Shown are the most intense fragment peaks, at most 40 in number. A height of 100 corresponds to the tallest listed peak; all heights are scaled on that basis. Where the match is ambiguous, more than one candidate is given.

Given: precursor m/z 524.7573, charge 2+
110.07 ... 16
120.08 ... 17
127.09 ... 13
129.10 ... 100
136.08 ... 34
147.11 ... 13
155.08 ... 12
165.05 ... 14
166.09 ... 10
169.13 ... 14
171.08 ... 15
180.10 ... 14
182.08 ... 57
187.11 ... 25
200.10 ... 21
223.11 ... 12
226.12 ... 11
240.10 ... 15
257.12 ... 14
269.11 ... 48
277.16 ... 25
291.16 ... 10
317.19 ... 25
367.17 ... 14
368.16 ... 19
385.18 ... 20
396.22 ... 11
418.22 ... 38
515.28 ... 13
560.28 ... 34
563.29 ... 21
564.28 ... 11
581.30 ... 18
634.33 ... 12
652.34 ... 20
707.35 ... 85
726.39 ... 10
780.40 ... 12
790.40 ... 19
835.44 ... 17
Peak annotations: 182.08 y(1); 269.11 y(2); 257.12 b(2); 385.18 b(3); 581.30 b(5); 652.34 b(6); 780.40 b(7); 240.10 b(2)-NH3; 367.17 b(3)-H2O; 368.16 b(3)-NH3; 563.29 b(5)-H2O; 564.28 b(5)-NH3; 634.33 b(6)-H2O; 396.22 int. QPVA; 136.08 Imm-Y
Hits:
1. QQQPVAQSY (99%)
Modifications: none; Precursor mass error: +1.5 ppm; Bonds covered: 6 of 8; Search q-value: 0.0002; Taxon: Homo sapiens; Measured neutral mass: 1047.500 Da; Order taken from the database: P4-V5

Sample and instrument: Source species: Homo sapiens. Sample conditions: extract: HLA-I bound peptides (immunoprecipitation). The peptides were measured without protease digestion. The peptide ions were fragmented by HCD; the mass spectrometer was Orbitrap Fusion Lumos.